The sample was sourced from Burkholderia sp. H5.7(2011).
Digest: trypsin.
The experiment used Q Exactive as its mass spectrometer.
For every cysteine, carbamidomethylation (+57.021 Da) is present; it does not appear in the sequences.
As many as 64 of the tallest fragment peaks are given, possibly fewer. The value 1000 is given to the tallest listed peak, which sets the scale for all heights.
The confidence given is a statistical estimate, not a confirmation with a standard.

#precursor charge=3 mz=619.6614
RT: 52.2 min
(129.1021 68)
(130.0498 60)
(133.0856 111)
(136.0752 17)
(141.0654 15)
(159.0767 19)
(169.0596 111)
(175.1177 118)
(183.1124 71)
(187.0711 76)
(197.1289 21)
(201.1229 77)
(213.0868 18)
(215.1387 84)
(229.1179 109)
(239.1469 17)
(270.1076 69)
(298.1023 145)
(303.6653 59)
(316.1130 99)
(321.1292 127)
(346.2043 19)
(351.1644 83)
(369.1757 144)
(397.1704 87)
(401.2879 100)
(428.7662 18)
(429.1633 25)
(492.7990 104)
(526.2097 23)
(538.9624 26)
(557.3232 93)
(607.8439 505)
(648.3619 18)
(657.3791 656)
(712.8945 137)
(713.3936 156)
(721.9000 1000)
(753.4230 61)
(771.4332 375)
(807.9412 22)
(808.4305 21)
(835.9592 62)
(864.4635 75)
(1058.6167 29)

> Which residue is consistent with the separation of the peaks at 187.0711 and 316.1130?
Observed difference: 129.0419. Matching residue: glutamate (E). Residue mass: 129.0426.

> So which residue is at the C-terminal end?
Arginine [R].

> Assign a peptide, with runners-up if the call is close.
{"EGEIDVTEQAIRDIIR": "very strong"}

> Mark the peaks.
m/z 657.3791: y(11)^2
m/z 607.8439: y(10)^2
m/z 771.4332: y(13)^2
m/z 298.1023: b(3)-H2O
m/z 175.1177: y(1)
m/z 169.0596: b(2)-H2O
m/z 229.1179: ID internal
m/z 492.7990: y(8)^2
m/z 401.2879: y(3)
m/z 316.1130: b(3)
m/z 557.3232: y(9)^2
m/z 201.1229: VT internal
m/z 187.0711: b(2)
m/z 864.4635: y(15)^2
m/z 183.1124: VT-H2O internal
m/z 835.9592: y(14)^2
m/z 526.2097: b(5)-H2O
m/z 159.0767: a(2)
m/z 428.7662: y(7)^2

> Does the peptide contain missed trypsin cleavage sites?
Missed after R12; count 1.